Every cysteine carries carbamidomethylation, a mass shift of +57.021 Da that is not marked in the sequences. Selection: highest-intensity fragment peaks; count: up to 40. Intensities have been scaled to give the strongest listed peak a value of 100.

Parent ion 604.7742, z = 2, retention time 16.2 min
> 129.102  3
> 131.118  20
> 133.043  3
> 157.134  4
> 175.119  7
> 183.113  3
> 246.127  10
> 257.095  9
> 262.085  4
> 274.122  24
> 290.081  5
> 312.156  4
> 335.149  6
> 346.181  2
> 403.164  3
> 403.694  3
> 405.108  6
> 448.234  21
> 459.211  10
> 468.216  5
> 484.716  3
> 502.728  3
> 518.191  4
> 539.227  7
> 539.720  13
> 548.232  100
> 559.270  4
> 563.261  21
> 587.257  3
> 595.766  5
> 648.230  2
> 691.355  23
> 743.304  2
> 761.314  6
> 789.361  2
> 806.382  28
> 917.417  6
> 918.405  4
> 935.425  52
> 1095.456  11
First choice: LCEDKDLCR
Estimated confidence: high, 99%
Also possible: none found
Mass error: +1.1 ppm
Neutral mass: 1207.534 Da
Stretches of unproven order: none
Peak labels:
immonium C(cam) 133.043
y1+ 175.119
a2+ 246.127
int. CE-CO 262.085
b2+ 274.122
int. CE 290.081
y2+ 335.149
y5++ 346.181
b3+ 403.164
y6++ 403.694
int. CED 405.108
y3+ 448.234
y7-H2O++ 459.211
y7++ 468.216
b4+ 518.191
y8-H2O++ 539.227
y8-NH3++ 539.720
y8++ 548.232
y4+ 563.261
prec-H2O++ 595.766
y5+ 691.355
b6-H2O+ 743.304
b6+ 761.314
y6-NH3+ 789.361
y6+ 806.382
y7-H2O+ 917.417
y7-NH3+ 918.405
y7+ 935.425
y8+ 1095.456

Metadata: Experimental condition: run type: standard. Peptides were fragmented with HCD. Sample: chemically synthesised peptides.